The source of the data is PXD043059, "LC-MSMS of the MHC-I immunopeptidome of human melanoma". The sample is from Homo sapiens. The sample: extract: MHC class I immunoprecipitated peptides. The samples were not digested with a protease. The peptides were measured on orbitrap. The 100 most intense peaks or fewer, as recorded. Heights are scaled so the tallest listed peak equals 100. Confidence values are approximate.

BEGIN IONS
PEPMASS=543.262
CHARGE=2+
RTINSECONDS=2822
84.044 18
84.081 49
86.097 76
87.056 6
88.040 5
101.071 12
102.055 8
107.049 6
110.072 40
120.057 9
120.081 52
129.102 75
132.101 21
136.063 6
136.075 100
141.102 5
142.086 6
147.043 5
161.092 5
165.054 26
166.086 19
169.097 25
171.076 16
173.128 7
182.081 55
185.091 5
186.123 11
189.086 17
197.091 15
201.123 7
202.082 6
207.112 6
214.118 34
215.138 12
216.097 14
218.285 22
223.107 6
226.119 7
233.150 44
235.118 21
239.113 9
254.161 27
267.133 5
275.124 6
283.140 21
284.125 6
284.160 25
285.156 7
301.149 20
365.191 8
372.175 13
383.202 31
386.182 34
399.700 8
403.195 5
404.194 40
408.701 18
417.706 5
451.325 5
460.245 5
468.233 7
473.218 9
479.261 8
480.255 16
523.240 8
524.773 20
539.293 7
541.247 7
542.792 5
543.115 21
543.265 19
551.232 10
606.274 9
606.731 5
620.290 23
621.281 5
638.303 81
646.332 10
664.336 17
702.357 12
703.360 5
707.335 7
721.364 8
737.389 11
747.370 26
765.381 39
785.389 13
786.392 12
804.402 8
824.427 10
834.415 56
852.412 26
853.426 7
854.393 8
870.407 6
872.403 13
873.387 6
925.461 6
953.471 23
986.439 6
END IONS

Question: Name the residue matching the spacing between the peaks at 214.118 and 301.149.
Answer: They sit 87.031 apart, and that matches serine (S) (residue mass 87.032).

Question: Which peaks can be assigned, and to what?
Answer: y1 166.086 | y2 267.133 | y3 404.194 | y4 541.247 | y5 638.303 | y7 872.403 | y8 986.439 | b2 214.118 | b3 301.149 | y3-H2O 386.182 | y4-H2O 523.240 | y5-H2O 620.290 | y7-H2O 854.393 | b2-NH3 197.091 | b3-H2O 283.140 | b3-NH3 284.125 | a2 186.123 | precursor²⁺ 543.265 | PHH internal 372.175 | immonium N 87.056 | immonium H 110.072 | immonium F 120.081

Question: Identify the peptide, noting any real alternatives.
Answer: VNSFPHHTF, probability 99%

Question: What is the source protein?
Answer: Alpha-mannosidase 2C1 (MAN2C1, Q9NTJ4), residues 402 to 410.

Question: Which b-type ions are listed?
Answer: b2 and b3.

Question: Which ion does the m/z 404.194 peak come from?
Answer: The ion at m/z 404.194 is y3, corresponding to the last 3 residues (HTF), charge 1+.